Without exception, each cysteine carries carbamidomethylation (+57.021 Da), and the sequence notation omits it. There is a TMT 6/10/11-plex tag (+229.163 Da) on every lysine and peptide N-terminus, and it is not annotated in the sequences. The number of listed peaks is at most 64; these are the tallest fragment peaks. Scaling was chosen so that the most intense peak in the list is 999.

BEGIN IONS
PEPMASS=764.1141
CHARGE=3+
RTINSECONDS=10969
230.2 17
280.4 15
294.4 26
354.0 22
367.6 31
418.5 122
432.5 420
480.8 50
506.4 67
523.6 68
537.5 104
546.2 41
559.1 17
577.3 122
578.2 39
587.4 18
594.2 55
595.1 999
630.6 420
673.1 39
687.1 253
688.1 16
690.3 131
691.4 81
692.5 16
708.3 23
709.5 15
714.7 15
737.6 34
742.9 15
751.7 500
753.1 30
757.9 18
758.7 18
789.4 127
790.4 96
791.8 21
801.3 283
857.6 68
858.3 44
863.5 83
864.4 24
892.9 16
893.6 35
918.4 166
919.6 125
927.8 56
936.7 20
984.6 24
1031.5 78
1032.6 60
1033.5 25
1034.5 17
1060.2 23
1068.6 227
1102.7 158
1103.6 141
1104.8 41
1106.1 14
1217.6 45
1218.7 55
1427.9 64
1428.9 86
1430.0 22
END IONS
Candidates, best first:
- KFEPLDALEVLASLMR: very high
Mods: only the fixed ones
Monoisotopic mass: 2289.3172 Da
Explained intensity: 72%
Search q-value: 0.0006
Protein match: Ubiquitinconjugating enzyme subfamily protein (PAPYR_6789, A0ABQ8UK41)
Precursor neutral mass: 2289.320 Da
Peak labels: 577.3 -> y5, 690.3 -> y6 +L, 789.4 -> y7 +V, 918.4 -> y8 +E, 1031.5 -> y9 +L, 1102.7 -> y10 +A, 1217.6 -> y11 +D, 1427.9 -> y13 +PL, 587.4 -> b1 +K, 294.4 -> b1++, 367.6 -> b2++ +F, 863.5 -> b3 +E, 432.5 -> b3++, 480.8 -> b4++ +P, 537.5 -> b5++ +L, 595.1 -> b6++ +D, 630.6 -> b7++ +A, 687.1 -> b8++ +L, 751.7 -> b9++ +E, 801.3 -> b10++ +V, 857.6 -> b11++ +L, 936.7 -> b13++ +AS, 578.2 -> y5 iso1, 864.4 -> b3 iso1, 919.6 -> y8 iso1, 1032.6 -> y9 iso1

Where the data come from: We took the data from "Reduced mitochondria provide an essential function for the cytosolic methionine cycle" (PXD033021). Source organism: Paratrimastix pyriformis. Sample conditions: material: cells; tmt channels: differential centrifugation subcellular fractions (LOPIT). enzyme=trypsin. The spectra come from Orbitrap Fusion, and fragmentation was by CID. Fragment m/z values are accurate only to about 0.5.